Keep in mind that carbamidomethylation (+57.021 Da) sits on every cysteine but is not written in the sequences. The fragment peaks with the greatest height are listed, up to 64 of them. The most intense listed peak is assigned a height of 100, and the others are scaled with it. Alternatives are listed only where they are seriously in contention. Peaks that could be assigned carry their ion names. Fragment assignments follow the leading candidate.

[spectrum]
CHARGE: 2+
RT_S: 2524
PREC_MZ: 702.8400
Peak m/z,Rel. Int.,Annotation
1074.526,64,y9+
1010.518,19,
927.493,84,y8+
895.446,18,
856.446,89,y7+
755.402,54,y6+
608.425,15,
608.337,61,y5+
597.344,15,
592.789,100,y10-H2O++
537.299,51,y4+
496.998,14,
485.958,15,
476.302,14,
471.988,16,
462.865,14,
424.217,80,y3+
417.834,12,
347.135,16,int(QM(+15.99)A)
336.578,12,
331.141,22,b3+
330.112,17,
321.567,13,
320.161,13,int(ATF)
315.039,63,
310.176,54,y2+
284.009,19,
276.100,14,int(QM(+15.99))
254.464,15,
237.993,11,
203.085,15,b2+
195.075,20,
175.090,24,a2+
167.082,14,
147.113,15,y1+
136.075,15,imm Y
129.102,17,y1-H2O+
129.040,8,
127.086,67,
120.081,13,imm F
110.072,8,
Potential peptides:
1. AMQM(+15.99)ATFAINYK (fairly high, 90%)
Molecular formula: C62H97N15O18S2
Calculated mass: 1403.6577 Da
Precursor error: +5.5 ppm
Explained intensity: 66%
Protein match: Endoplasmic reticulum transmembrane helix translocase (ATP13A1, Q9HD20)
Residues the ladder does not order: A1-M2

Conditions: The material is from Homo sapiens. The experiment used HCD for fragmentation.